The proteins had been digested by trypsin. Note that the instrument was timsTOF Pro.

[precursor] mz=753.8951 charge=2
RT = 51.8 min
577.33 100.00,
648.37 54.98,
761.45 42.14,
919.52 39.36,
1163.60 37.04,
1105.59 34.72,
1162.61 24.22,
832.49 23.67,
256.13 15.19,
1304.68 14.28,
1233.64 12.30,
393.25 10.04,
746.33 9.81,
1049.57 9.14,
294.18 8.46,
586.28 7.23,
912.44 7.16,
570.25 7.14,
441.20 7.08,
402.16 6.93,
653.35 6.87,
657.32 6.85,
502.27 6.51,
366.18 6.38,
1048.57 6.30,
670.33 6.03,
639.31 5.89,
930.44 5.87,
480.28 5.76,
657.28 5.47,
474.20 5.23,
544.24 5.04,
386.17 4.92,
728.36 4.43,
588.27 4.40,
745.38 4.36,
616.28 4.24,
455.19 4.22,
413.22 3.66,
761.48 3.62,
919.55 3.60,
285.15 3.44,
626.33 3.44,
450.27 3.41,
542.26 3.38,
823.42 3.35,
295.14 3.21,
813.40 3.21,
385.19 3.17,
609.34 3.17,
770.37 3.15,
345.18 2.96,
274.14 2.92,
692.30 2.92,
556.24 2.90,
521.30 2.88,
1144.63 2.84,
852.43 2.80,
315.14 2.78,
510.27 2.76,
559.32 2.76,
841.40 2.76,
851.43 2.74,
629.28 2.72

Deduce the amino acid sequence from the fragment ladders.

The neutral mass of the precursor (m/z 753.8951, 2+) is 1505.776 Da.

From a start of water plus a proton (19.018), the y ions read from the C-terminal end:
y2 294.18: +275.16 = perhaps F + K (order unknown)
y3 393.25: +99.07 = V
y4 480.28: +87.03 = S
y5 577.33: +97.05 = P
y6 648.37: +71.04 = A
y7 761.45: +113.08 = L/I
y8 832.49: +71.04 = A
y9 919.52: +87.03 = S
y10 1048.57: +129.05 = E
y11 1105.59: +57.02 = G
y12 1162.61: +57.02 = G
y13 1233.64: +71.03 = A
y14 1304.68: +71.04 = A
Last y -> MH+ (whole peptide): 202.10 = a mass that would fit T + T

From a start of one proton (1.007), the b ions read from the N-terminal end:
b(n) 274.14: +273.13 = perhaps C(+71.04) + V (order unknown)
b(n) 345.18: +71.04 = A
b(n) 588.27: +243.09 = perhaps D + Q, or E + N, or G + W (order unknown)
b(n) 746.33: +158.06 = perhaps A + S, or G + T (order unknown)
b(n) 930.44: +184.11 = perhaps A + L/I (order unknown)

So far the sequence reads <gap 202.10>AAGGESALAPSV<gap 275.16>, with masses in place of the unread parts. Leu and Ile weigh the same, so both are written L.

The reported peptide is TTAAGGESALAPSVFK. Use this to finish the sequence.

The gap of 202.10 is TT, calculated 202.095.
The gap of 275.16 is FK, calculated 275.163.
Peptide mass: 1505.773 Da (calculated).

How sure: very strong
Matched peaks: {"y2": 294.18, "y3": 393.25, "y4": 480.28, "y5": 577.33, "y6": 648.37, "y7": 761.45, "y8": 832.49, "y9": 919.52, "y10": 1048.57, "y11": 1105.59, "y12": 1162.61, "y13": 1233.64, "y14": 1304.68, "b3": 274.14, "b4": 345.18, "b7": 588.27, "b9": 746.33, "b11": 930.44, "y5-H2O": 559.32, "b3-H2O": 256.13, "b7-H2O": 570.25, "b8-H2O": 657.28, "b10-H2O": 841.40, "b11-H2O": 912.44, "parent-NH3²⁺": 745.38}